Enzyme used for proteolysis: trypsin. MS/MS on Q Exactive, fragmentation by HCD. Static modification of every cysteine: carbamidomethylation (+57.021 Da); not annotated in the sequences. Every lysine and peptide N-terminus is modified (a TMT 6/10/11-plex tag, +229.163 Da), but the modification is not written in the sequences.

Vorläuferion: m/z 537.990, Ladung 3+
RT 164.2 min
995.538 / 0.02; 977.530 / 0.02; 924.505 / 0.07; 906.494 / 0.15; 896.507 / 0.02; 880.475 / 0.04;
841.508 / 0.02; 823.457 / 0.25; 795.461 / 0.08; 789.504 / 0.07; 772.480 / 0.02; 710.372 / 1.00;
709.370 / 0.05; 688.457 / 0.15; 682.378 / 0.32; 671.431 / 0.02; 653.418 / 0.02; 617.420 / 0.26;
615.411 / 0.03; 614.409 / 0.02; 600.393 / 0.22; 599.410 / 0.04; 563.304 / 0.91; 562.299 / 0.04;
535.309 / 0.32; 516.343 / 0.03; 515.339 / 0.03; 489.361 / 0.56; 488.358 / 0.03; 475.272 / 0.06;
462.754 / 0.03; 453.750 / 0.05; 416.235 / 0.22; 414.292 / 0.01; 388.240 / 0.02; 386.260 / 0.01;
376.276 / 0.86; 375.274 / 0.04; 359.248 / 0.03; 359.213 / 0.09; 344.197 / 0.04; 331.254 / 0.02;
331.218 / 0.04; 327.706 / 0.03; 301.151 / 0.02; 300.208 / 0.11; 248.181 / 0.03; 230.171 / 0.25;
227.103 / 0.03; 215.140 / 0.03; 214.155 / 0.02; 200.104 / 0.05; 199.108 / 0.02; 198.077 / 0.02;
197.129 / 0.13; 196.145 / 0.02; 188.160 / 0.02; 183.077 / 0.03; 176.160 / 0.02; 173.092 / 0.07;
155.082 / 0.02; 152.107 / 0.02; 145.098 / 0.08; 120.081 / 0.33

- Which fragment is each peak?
  376.276 (y1) | 489.361 (y2) | 617.420 (y3) | 688.457 (y4) | 789.504 (y5) | 359.213 (b1) | 416.235 (b2) | 563.304 (b3) | 710.372 (b4) | 823.457 (b5) | 924.505 (b6) | 995.538 (b7) | 359.248 (y1-NH3) | 599.410 (y3-H2O) | 600.393 (y3-NH3) | 671.431 (y4-NH3) | 772.480 (y5-NH3) | 906.494 (b6-H2O) | 977.530 (b7-H2O) | 331.218 (a1) | 388.240 (a2) | 535.309 (a3) | 682.378 (a4) | 795.461 (a5) | 896.507 (a6) | 145.098 (int TA-CO) | 155.082 (int TA-H2O) | 173.092 (int TA) | 197.129 (int LT-H2O) | 200.104 (int AQ) | 215.140 (int LT) | 301.151 (int TAQ) | 120.081 (immonium F) | 230.171 (tag ion)

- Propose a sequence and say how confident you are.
    EGFFLTAQLK (prob. 0.99)

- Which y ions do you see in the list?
  y1, y2, y3, y4 and y5.